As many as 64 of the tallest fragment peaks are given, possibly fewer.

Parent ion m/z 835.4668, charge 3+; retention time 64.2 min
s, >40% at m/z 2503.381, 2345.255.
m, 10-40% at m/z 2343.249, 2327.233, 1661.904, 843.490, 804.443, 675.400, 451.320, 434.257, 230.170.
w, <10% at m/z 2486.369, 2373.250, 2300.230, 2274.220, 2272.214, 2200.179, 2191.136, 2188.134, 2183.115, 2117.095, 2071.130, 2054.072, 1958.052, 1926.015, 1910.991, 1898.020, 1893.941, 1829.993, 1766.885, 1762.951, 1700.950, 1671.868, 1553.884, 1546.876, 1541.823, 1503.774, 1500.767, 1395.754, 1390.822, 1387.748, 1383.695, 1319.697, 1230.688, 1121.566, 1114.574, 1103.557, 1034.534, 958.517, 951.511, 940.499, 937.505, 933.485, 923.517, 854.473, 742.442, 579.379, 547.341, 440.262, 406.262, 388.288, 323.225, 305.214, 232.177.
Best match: [+304.2071]-ELQEFYK[+304.2071]DTYQK[+304.2071]
Posterior probability: 0.99
Elemental formula: C97[13C]21H181N19[15N]6O33 | Mass error: +0.2 ppm | Explained intensity: 33% | Cleavages seen: 11 of 11 | Measured neutral mass: 2503.379 Da | Residues whose order the peaks leave open: none
Identified fragments:
mz,ion
1661.904,b8
451.320,y1
843.490,y4
804.443,b4
434.257,b1
675.400,b3
958.517,y5
951.511,b5
305.214,tag ion
2071.130,y11
547.341,b2
742.442,y3
2054.072,b11
579.379,y2
1114.574,b6
1546.876,b7
1553.884,y7
1700.950,y8
1762.951,b9
1926.015,b10
1390.822,y6
1829.993,y9
1958.052,y10
1898.020,a10
406.262,a1
923.517,a5
940.499,y5-18

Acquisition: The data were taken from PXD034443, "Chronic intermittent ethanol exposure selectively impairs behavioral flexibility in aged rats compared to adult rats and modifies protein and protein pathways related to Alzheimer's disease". Species sampled: Rattus norvegicus. The sample: material: hippocampus; time: aged (70 weeks old at start); tmt mix: ethanol gavage and water gavage rats; fraction: 4. The sample was digested using trypsin. Data were collected on Q Exactive HF.